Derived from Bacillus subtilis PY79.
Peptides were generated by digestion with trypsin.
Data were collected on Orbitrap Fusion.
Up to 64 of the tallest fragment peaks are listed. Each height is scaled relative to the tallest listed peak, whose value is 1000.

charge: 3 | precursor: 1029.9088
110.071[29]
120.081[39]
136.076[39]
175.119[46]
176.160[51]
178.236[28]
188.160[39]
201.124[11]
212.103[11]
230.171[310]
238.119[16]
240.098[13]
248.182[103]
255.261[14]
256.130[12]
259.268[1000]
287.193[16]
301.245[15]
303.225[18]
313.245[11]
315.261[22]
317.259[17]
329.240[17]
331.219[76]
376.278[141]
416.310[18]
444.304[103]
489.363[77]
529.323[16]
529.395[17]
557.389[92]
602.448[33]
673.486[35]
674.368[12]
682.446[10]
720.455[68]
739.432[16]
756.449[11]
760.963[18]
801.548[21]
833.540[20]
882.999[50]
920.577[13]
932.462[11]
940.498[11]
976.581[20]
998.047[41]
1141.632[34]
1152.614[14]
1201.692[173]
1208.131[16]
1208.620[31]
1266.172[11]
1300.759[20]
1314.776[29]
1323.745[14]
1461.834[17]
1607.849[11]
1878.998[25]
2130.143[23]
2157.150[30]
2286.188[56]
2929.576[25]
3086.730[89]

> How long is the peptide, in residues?
Peptide length = 20 residues.

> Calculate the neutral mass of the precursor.
The neutral mass is 3086.705 Da, from (m/z − 1.00728) × 3.

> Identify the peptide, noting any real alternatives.
1. (tmt)-TLIYLSNK(tmt)EEDTEYEQAILK(tmt), 99%

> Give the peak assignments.
230.171 intact tag, 376.278 y1, 444.304 b2, 557.389 b3, 489.363 y2, 331.219 b1, 720.455 b4, 882.999 b11++, 998.047 b13++, 136.076 imm(Y), 673.486 y4, 602.448 y3, 801.548 y5, 833.540 b5, 760.963 b9++, 416.310 a2, 303.225 a1, 529.395 a3, 1208.131 b16++, 1323.745 y9, 920.577 b6, 1266.172 y17++